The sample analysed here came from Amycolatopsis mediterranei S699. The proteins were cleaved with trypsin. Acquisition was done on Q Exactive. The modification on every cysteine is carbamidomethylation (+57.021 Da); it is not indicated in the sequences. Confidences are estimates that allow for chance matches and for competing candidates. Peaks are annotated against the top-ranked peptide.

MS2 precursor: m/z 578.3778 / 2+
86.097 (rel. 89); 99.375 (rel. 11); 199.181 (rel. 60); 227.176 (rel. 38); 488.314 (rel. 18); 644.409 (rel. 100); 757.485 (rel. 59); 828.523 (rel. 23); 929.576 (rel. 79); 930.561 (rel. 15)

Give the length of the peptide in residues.
Residues: 11.

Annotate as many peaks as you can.
488.314 → y4
644.409 → y6
757.485 → y7
828.523 → y8
929.576 → y9
227.176 → b2
199.181 → a2
86.097 → imm(L/I)

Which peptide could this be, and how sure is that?
LLTALGVLLSR
Confidence: 0.99
Could also be: nothing close

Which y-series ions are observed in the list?
y4, y6, y7, y8 and y9.

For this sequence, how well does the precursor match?
The error is +2.0 ppm, given a calculated m/z of 578.3766.